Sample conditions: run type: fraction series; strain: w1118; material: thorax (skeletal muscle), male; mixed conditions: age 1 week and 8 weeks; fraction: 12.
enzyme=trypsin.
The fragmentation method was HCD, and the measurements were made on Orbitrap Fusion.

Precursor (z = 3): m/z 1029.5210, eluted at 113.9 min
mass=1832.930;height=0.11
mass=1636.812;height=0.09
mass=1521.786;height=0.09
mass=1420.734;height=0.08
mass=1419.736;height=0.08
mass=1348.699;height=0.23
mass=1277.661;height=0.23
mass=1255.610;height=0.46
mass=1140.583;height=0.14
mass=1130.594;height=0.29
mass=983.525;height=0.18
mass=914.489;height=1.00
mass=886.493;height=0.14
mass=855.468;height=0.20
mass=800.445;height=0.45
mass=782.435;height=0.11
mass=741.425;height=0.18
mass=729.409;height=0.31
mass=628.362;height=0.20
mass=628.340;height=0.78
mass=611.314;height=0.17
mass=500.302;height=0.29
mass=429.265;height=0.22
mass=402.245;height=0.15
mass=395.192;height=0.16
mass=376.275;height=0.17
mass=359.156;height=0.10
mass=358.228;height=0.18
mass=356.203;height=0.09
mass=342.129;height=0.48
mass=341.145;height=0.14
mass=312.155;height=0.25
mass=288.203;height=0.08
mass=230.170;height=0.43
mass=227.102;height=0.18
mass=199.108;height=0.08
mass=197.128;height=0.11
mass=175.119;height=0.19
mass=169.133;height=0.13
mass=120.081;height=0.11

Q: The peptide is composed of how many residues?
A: It contains 26 residues.

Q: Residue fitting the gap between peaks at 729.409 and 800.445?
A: The step is 71.036; alanine (A) has residue mass 71.037 and matches it.

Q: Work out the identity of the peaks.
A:
  175.119 y1 +R
  288.203 y2 +L
  402.245 y3 +N
  628.340 y5 +PE
  741.425 y6 +L
  855.468 y7 +N
  983.525 y8 +Q
  1130.594 y9 +F
  1277.661 y10 +F
  1348.699 y11 +A
  1419.736 y12 +A
  358.228 b1 +[TMT6plex]-Q
  429.265 b2 +A
  500.302 b3 +A
  628.362 b4 +Q
  729.409 b5 +T
  800.445 b6 +A
  914.489 b7 +N
  1140.583 b9 +PE
  1255.610 b10 +D
  611.314 y5-NH3
  782.435 b6-H2O
  886.493 a7
  169.133 int PV-CO
  197.128 int PV
  199.108 int PE-CO
  227.102 int PE
  312.155 int DPV
  341.145 int NPE
  342.129 int PED
  359.156 int DTAA
  120.081 imm. F
  230.170 intact tag
  1420.734 y12 isotope

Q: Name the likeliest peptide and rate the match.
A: [TMT6plex]-QAAQTANPEDPVDTAAFFQNLPENLR 99%

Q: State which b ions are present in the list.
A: b1, b2, b3, b4, b5, b6, b7, b9 and b10.